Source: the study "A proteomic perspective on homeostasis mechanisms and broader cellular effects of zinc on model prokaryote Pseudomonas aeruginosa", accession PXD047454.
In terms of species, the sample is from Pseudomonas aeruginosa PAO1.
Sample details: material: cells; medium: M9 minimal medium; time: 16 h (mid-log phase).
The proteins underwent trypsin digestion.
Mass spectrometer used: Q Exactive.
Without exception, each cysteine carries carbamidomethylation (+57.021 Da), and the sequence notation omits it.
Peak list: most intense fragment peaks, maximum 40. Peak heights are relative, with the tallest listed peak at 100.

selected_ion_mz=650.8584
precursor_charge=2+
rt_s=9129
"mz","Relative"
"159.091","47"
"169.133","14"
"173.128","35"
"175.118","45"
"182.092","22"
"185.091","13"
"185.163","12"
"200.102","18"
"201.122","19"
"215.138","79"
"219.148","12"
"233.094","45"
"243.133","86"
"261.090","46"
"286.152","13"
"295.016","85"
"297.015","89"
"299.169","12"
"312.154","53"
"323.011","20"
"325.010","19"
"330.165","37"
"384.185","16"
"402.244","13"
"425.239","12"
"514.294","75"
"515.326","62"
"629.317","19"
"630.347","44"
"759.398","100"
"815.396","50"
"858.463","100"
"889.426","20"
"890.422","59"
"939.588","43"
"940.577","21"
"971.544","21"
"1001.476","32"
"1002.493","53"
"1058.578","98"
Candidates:
* LESLVEDLVQR | firm, 99%
PTMs: none; Elemental formula: C56H97N15O20; Theoretical neutral mass: 1299.7034 Da; Explained intensity: 49%; From protein: Chaperone protein DnaK (dnaK, Q9HV43); Protein's organism: Pseudomonas aeruginosa; Neutral mass: 1299.702 Da
Annotation:
* 173.13 = internal SL-CO
* 175.12 = y1+
* 201.12 = internal SL
* 215.14 = a2+
* 243.13 = b2+
* 286.15 = y2-NH3+
* 312.15 = b3-H2O+
* 330.17 = b3+
* 402.24 = y3+
* 425.24 = b4-H2O+
* 515.33 = y4+
* 630.35 = y5+
* 759.40 = y6+
* 858.46 = y7+
* 971.54 = y8+
* 1058.58 = y9+